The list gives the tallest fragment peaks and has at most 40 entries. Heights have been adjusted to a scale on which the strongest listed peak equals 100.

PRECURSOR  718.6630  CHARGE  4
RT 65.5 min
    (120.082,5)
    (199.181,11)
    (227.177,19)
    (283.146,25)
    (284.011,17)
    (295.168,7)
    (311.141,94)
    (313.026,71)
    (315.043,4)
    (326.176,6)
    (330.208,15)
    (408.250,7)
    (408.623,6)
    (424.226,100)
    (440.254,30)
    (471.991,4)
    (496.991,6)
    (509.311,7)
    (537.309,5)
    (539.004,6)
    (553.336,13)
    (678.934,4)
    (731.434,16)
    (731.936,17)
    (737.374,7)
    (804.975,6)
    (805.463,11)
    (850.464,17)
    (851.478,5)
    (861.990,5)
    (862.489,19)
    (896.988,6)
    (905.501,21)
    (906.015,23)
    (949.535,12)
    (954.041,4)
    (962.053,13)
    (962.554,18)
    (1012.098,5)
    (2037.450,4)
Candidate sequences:
- GLHLNMALVLSNFSTLTLLLGQRFGR (0.90)
PTMs: none; Calculated mass: 2870.5953 Da; Bond coverage: 7 of 25; Taxon: Homo sapiens; Neutral mass: 2870.623 Da
Fragment matches: 905.501 = y16++; 962.554 = y17++ isotope; 731.936 = y13++ isotope; 850.464 = b8; 731.434 = y13++; 962.053 = y17++; 949.535 = b9; 737.374 = b7; 804.975 = y14++; 896.988 = y16-NH3++; 861.990 = y15++; 120.082 = Imm-F

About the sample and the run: The sample was taken from Homo sapiens. Proteolysis: trypsin. For these spectra the fragmentation method was HCD.